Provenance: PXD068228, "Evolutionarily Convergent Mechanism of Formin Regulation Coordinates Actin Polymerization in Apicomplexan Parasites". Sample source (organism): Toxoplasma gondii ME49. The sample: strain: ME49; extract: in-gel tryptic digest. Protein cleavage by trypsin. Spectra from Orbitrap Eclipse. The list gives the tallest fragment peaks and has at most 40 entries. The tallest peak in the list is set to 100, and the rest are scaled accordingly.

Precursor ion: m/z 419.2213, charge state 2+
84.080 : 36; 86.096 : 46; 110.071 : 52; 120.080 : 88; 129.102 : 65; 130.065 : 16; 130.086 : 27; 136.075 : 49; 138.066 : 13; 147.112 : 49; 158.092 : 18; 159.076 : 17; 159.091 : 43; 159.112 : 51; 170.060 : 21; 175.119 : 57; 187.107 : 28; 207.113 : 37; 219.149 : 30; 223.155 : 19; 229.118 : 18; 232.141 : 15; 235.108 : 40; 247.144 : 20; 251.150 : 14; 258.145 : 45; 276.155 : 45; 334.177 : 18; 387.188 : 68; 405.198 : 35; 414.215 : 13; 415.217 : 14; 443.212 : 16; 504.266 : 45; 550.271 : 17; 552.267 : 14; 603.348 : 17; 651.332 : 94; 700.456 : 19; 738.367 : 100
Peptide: VSFVEEK
Est. probability: 0.99
Alternative assignments: none
Mods: none; Elemental formula: C38H60N8O13; Error: +0.1 ppm; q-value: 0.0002; Protein's organism: Toxoplasma gondii; Measured neutral mass: 836.428 Da; Order taken from the database: none
Ions assigned: 84.080 is imm(K-NH3), 120.080 is imm(F), 129.102 is y1-H2O+, 130.086 is y1-NH3+, 147.112 is y1+, 159.112 is a2+, 187.107 is b2+, 207.113 is internal SF-CO, 219.149 is internal FV-CO, 229.118 is internal VE, 235.108 is internal SF, 247.144 is internal FV, 258.145 is y2-H2O+, 276.155 is y2+, 334.177 is b3+, 387.188 is y3-H2O+, 405.198 is y3+, 504.266 is y4+, 651.332 is y5+, 738.367 is y6+